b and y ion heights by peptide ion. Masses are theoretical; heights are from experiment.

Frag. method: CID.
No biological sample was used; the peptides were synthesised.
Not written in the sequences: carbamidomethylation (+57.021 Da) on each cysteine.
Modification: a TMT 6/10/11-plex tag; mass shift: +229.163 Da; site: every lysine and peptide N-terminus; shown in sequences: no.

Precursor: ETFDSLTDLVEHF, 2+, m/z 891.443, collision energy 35
m/z 303.145 intensiteit 160 "y2"
m/z 359.213 intensiteit 40 "b1"
m/z 430.711 intensiteit 20 "y7^2+"
m/z 432.188 intensiteit 120 "y3"
m/z 460.260 intensiteit 30 "b2"
m/z 487.253 intensiteit 10 "y8^2+"
m/z 531.256 intensiteit 50 "y4"
m/z 607.329 intensiteit 50 "b3"
m/z 644.340 intensiteit 190 "y5"
m/z 661.817 intensiteit 60 "y11^2+"
m/z 712.341 intensiteit 10 "y12^2+"
m/z 722.356 intensiteit 500 "b4"
m/z 759.367 intensiteit 70 "y6"
m/z 809.388 intensiteit 1000 "b5"
m/z 860.415 intensiteit 170 "y7"
m/z 922.472 intensiteit 120 "b6"
m/z 973.499 intensiteit 20 "y8"
m/z 1023.520 intensiteit 100 "b7"
m/z 1060.531 intensiteit 210 "y9"
m/z 1138.547 intensiteit 650 "b8"
m/z 1175.558 intensiteit 30 "y10"
m/z 1251.631 intensiteit 300 "b9"
m/z 1322.626 intensiteit 30 "y11"
m/z 1350.699 intensiteit 430 "b10"
m/z 1423.674 intensiteit 20 "y12"
m/z 1479.742 intensiteit 580 "b11"

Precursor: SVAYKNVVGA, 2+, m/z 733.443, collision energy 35
m/z 317.202 intensiteit 10 "b1"
m/z 345.213 intensiteit 250 "y4"
m/z 408.761 intensiteit 20 "y6^2+"
m/z 416.271 intensiteit 110 "b2"
m/z 459.256 intensiteit 50 "y5"
m/z 487.308 intensiteit 220 "b3"
m/z 504.318 intensiteit 80 "b5^2+"
m/z 525.811 intensiteit 30 "y8^2+"
m/z 561.340 intensiteit 80 "b6^2+"
m/z 575.345 intensiteit 20 "y9^2+"
m/z 610.874 intensiteit 120 "b7^2+"
m/z 650.371 intensiteit 30 "b4"
m/z 660.408 intensiteit 100 "b8^2+"
m/z 688.919 intensiteit 1000 "b9^2+"
m/z 816.514 intensiteit 20 "y6"
m/z 979.577 intensiteit 180 "y7"
m/z 1007.629 intensiteit 20 "b5"
m/z 1050.615 intensiteit 150 "y8"
m/z 1121.672 intensiteit 300 "b6"
m/z 1220.740 intensiteit 30 "b7"

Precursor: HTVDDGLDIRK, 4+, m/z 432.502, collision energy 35
m/z 234.642 intensiteit 20 "b2^2+"
m/z 284.176 intensiteit 30 "b3^2+"
m/z 323.234 intensiteit 1000 "y3^2+"
m/z 341.690 intensiteit 40 "b4^2+"
m/z 367.229 intensiteit 30 "b1"
m/z 376.276 intensiteit 10 "y1"
m/z 380.748 intensiteit 10 "y4^2+"
m/z 399.203 intensiteit 50 "b5^2+"
m/z 465.800 intensiteit 50 "y6^2+"
m/z 468.277 intensiteit 30 "b2"
m/z 484.256 intensiteit 20 "b7^2+"
m/z 523.314 intensiteit 70 "y7^2+"
m/z 532.377 intensiteit 150 "y2"
m/z 541.769 intensiteit 440 "b8^2+"
m/z 567.345 intensiteit 20 "b3"
m/z 580.827 intensiteit 380 "y8^2+"
m/z 630.361 intensiteit 20 "y9^2+"
m/z 682.372 intensiteit 10 "b4"

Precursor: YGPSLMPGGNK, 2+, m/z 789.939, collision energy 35
m/z 376.276 intensiteit 60 "y1"
m/z 393.234 intensiteit 140 "b1"
m/z 450.255 intensiteit 120 "b2"
m/z 473.273 intensiteit 10 "y7^2+"
m/z 490.319 intensiteit 30 "y2"
m/z 547.308 intensiteit 50 "b3"
m/z 565.315 intensiteit 10 "y9^2+"
m/z 604.362 intensiteit 60 "y4"
m/z 634.340 intensiteit 80 "b4"
m/z 701.414 intensiteit 1000 "y5"
m/z 747.424 intensiteit 320 "b5"
m/z 832.455 intensiteit 240 "y6"
m/z 878.464 intensiteit 540 "b6"
m/z 945.539 intensiteit 60 "y7"
m/z 1032.539 intensiteit 30 "b8"
m/z 1089.560 intensiteit 20 "b9"
m/z 1129.624 intensiteit 160 "y9"
m/z 1186.645 intensiteit 210 "y10"
m/z 1203.603 intensiteit 50 "b10"

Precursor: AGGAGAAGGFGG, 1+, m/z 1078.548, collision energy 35
m/z 301.207 intensiteit 10 "b1"
m/z 358.229 intensiteit 60 "b2"
m/z 415.250 intensiteit 150 "b3"
m/z 465.209 intensiteit 20 "y6"
m/z 486.287 intensiteit 250 "b4"
m/z 536.246 intensiteit 20 "y7"
m/z 543.309 intensiteit 390 "b5"
m/z 593.268 intensiteit 20 "y8"
m/z 614.346 intensiteit 740 "b6"
m/z 664.305 intensiteit 20 "y9"
m/z 685.383 intensiteit 710 "b7"
m/z 721.326 intensiteit 40 "y10"
m/z 742.405 intensiteit 420 "b8"
m/z 778.348 intensiteit 120 "y11"
m/z 799.426 intensiteit 660 "b9"
m/z 946.494 intensiteit 1000 "b10"
m/z 1003.516 intensiteit 580 "b11"

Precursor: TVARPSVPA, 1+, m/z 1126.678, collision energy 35
m/z 331.218 intensiteit 107 "b1"
m/z 430.286 intensiteit 369 "b2"
m/z 470.261 intensiteit 24 "y5"
m/z 501.323 intensiteit 345 "b3"
m/z 626.362 intensiteit 83 "y6"
m/z 657.424 intensiteit 1000 "b4"
m/z 697.399 intensiteit 107 "y7"
m/z 754.477 intensiteit 36 "b5"
m/z 796.468 intensiteit 238 "y8"
m/z 841.509 intensiteit 286 "b6"
m/z 940.578 intensiteit 679 "b7"
m/z 1037.630 intensiteit 345 "b8"